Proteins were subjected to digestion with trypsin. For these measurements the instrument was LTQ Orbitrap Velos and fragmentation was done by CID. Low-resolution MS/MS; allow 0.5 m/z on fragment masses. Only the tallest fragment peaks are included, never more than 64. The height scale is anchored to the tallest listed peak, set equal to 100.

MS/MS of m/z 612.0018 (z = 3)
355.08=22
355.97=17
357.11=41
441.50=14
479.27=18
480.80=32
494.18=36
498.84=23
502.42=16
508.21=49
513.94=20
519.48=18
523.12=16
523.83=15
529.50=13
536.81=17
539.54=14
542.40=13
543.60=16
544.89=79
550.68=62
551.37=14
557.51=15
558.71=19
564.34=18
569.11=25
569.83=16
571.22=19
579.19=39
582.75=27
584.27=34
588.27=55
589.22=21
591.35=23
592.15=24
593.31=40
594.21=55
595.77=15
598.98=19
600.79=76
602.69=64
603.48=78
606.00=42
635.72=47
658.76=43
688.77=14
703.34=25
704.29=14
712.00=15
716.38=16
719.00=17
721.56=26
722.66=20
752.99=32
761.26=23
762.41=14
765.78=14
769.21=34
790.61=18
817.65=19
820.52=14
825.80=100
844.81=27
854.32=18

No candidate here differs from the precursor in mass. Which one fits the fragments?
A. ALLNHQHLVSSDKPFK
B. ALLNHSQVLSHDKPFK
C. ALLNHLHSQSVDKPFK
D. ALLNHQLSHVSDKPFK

Answer: D
Looking at matched b and y ions, we get 12 for A, 8 for B, 11 for C and 16 for D.

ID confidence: 99%
What each peak is: 519.48 y4 | 721.56 y6 | 820.52 y7 | 479.27 y8++ | 523.12 y9++ | 579.19 y10++ | 712.00 y12++ | 769.21 y13++ | 825.80 y14++ | 508.21 b9++ | 557.51 b10++ | 600.79 b11++ | 658.76 b12++ | 606.00 parent-H2O+++